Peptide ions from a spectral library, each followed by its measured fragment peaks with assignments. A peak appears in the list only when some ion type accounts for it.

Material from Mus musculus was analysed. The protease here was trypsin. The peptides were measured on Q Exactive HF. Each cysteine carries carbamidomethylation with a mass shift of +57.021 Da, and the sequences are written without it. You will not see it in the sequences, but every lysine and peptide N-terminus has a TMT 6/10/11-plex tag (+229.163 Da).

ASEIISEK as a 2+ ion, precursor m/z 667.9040
mz 217.08 intensity 3 internal SE
mz 230.17 intensity 100 tag ion
mz 273.21 intensity 16 a1
mz 301.21 intensity 20 b1
mz 330.17 intensity 5 internal SEI
mz 360.24 intensity 5 a2
mz 376.28 intensity 25 y1
mz 388.24 intensity 16 b2
mz 489.29 intensity 16 a3
mz 499.27 intensity 4 b3-H2O
mz 505.32 intensity 11 y2
mz 517.28 intensity 70 b3
mz 592.35 intensity 35 y3
mz 602.37 intensity 14 a4
mz 630.37 intensity 49 b4
mz 705.44 intensity 22 y4
mz 743.45 intensity 22 b5
mz 818.52 intensity 9 y5
mz 830.48 intensity 8 b6
mz 941.52 intensity 5 b7-H2O
mz 947.57 intensity 4 y6
mz 959.53 intensity 7 b7
mz 1034.59 intensity 8 y7
Confidence: confident, 99%

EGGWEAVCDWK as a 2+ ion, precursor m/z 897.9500
mz 102.06 intensity 4 imm(E)
mz 159.09 intensity 8 imm(W)
mz 230.17 intensity 100 tag ion
mz 276.07 intensity 4 internal CD
mz 331.22 intensity 15 a1
mz 359.21 intensity 20 b1
mz 376.28 intensity 31 y1
mz 416.24 intensity 8 b2
mz 473.26 intensity 20 b3
mz 562.36 intensity 53 y2
mz 631.34 intensity 21 a4
mz 659.33 intensity 12 b4
mz 677.38 intensity 6 y3
mz 760.38 intensity 11 a5
mz 788.38 intensity 34 b5
mz 831.42 intensity 5 a6
mz 837.41 intensity 11 y4
mz 859.42 intensity 28 b6
mz 930.49 intensity 4 a7
mz 936.48 intensity 5 y5
mz 958.48 intensity 9 b7
mz 1007.52 intensity 6 y6
mz 1233.54 intensity 13 b9
Confidence: confident, 99%

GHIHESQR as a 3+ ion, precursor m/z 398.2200
mz 101.07 intensity 3 imm(Q)
mz 102.06 intensity 2 imm(E)
mz 110.07 intensity 100 imm(H)
mz 112.09 intensity 6 imm(R-NH3)
mz 158.09 intensity 6 y1-NH3
mz 175.12 intensity 20 y1
mz 212.63 intensity 3 b2^2+
mz 216.10 intensity 4 internal SQ
mz 230.17 intensity 13 tag ion
mz 239.11 intensity 5 internal HE-CO
mz 249.10 intensity 4 internal HE-H2O
mz 259.20 intensity 5 a1
mz 267.11 intensity 10 internal HE
mz 286.15 intensity 4 y2-NH3
mz 287.19 intensity 29 b1
mz 328.66 intensity 8 y5^2+
mz 390.21 intensity 17 y3
mz 396.26 intensity 31 a2
mz 424.25 intensity 53 b2
mz 501.24 intensity 7 y4-H2O
mz 509.34 intensity 11 a3
mz 519.25 intensity 26 y4
mz 537.34 intensity 11 b3
mz 656.31 intensity 13 y5
Confidence: confident, 99%

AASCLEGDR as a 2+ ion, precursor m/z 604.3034
mz 102.06 intensity 11 imm(E)
mz 112.09 intensity 17 imm(R-NH3)
mz 133.04 intensity 11 imm(C(cam))
mz 158.09 intensity 25 y1-NH3
mz 175.12 intensity 100 y1
mz 230.17 intensity 79 tag ion
mz 248.07 intensity 7 internal SC
mz 273.12 intensity 8 y2-NH3
mz 273.21 intensity 21 a1
mz 301.10 intensity 6 internal ASC-H2O
mz 301.21 intensity 28 b1
mz 319.11 intensity 6 internal ASC
mz 330.14 intensity 9 y3-NH3
mz 347.17 intensity 37 y3
mz 372.25 intensity 19 b2
mz 459.28 intensity 19 b3
mz 589.30 intensity 7 y5
mz 591.31 intensity 24 a4
mz 619.31 intensity 48 b4
mz 704.40 intensity 9 a5
mz 732.39 intensity 14 b5
mz 836.36 intensity 7 y7
mz 861.44 intensity 9 b6
mz 907.40 intensity 12 y8
Confidence: confident, 99%

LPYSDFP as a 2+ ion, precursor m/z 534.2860
mz 116.07 intensity 100 y1
mz 120.08 intensity 98 imm(F)
mz 136.08 intensity 10 imm(Y)
mz 230.17 intensity 74 tag ion
mz 233.13 intensity 9 internal PY-CO
mz 261.12 intensity 7 internal PY
mz 263.14 intensity 7 y2
mz 315.26 intensity 38 a1
mz 343.25 intensity 76 b1
mz 348.16 intensity 4 internal PYS
mz 440.31 intensity 5 b2
mz 463.18 intensity 11 internal PYSD
mz 575.38 intensity 5 a3
mz 603.37 intensity 9 b3
mz 672.39 intensity 4 b4-H2O
mz 690.40 intensity 5 b4
mz 805.43 intensity 36 b5
Confidence: confident, 99%

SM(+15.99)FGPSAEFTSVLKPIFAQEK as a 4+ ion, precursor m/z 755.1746
mz 102.06 intensity 9 imm(E)
mz 120.08 intensity 87 imm(F)
mz 183.15 intensity 13 internal PI-CO
mz 201.09 intensity 8 internal AE
mz 211.14 intensity 10 internal PI
mz 230.17 intensity 100 tag ion
mz 231.11 intensity 7 internal FT-H2O
mz 249.12 intensity 7 internal FT
mz 376.28 intensity 33 y1
mz 464.24 intensity 20 b2
mz 471.35 intensity 14 internal LK
mz 505.32 intensity 17 y2
mz 570.42 intensity 7 internal VLK
mz 604.33 intensity 13 b4-CH4SO
mz 611.31 intensity 12 b3
mz 633.38 intensity 14 y3
mz 657.45 intensity 10 internal SVLK
mz 668.33 intensity 41 b4
mz 704.42 intensity 14 y4
mz 709.94 intensity 12 y8^2+
mz 766.49 intensity 11 y9^2+
mz 788.41 intensity 6 b6-CH4SO
mz 834.40 intensity 7 b6-H2O
mz 851.48 intensity 14 y5
mz 852.41 intensity 10 b6
mz 923.45 intensity 11 b7
mz 988.50 intensity 14 b8-CH4SO
mz 1052.49 intensity 23 b8
mz 1061.62 intensity 32 y7
Confidence: confident, 99%